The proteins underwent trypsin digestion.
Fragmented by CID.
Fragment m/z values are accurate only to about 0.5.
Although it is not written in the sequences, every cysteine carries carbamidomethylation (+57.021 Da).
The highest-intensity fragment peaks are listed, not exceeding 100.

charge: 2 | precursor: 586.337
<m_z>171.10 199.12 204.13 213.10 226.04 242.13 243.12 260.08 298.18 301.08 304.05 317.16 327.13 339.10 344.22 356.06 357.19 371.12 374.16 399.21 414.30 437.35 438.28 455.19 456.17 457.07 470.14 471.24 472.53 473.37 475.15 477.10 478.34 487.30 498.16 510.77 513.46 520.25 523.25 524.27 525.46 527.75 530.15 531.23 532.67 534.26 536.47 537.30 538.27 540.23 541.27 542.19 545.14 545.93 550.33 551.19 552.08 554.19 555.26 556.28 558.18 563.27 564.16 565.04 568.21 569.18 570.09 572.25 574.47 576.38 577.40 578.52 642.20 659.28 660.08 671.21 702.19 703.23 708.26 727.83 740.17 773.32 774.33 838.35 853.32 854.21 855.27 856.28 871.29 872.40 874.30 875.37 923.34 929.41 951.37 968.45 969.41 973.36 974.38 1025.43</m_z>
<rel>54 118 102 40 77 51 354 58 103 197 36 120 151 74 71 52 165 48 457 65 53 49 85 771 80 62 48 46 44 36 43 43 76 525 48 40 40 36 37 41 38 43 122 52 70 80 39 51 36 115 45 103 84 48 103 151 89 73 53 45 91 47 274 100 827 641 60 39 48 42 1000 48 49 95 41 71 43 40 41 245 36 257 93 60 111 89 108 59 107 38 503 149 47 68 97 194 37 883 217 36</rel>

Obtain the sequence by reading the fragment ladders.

A precursor at m/z 586.337 with charge 2+ means a neutral mass of 1170.659 Da.

The y series is read from the C-terminus and starts from water plus a proton (19.018):
y2 204.13: +185.11 = possibly A + N, or G + K/Q (order not shown)
y3 317.16: +113.03 = L/I
y5 530.15: +212.99 = possibly G + R, or N + V (order not shown)
y6 659.28: +129.13 = E
y7 773.32: +114.04 = N
y8 874.30: +100.98 = T
y9 973.36: +99.06 = V
Taking the last y ion from MH+ leaves 198.31 = possibly P + T, or V + V (order not shown)

b ladder, starting at 1.007 for a proton, read from the N-terminus:
b2 199.12: +198.11 = possibly P + T, or V + V (order not shown)
b3 298.18: +99.06 = V
b 855.27: +557.09 = residues left unassigned
b 968.45: +113.18 = L/I
b 1025.43: +56.98 = G
From the last b ion to the whole peptide (MH+ - H2O): 128.23 = K/Q

What the steps support is (198.11 Da)VTNE(212.99 Da)LG(K/Q); they leave the rest open. I and L are not distinguished.

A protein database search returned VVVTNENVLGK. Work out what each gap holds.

198.11 = VV (calculated 198.137)
212.99 = NV (calculated 213.111)
Peptide mass: 1170.661 Da (calculated).

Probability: 0.99
Annotated peaks: 171.10 (a2+) | 199.12 (b2+) | 204.13 (y2+) | 298.18 (b3+) | 317.16 (y3+) | 371.12 (a4+) | 487.30 (y9++) | 530.15 (y5+) | 531.23 (y5+ 13C) | 577.40 (parent-H2O++) | 659.28 (y6+) | 660.08 (y6+ 13C) | 773.32 (y7+) | 774.33 (y7+ 13C) | 838.35 (b8-NH3+) | 855.27 (b8+) | 874.30 (y8+) | 875.37 (y8+ 13C) | 951.37 (b9-NH3+) | 968.45 (b9+) | 969.41 (b9+ 13C) | 973.36 (y9+) | 974.38 (y9+ 13C) | 1025.43 (b10+)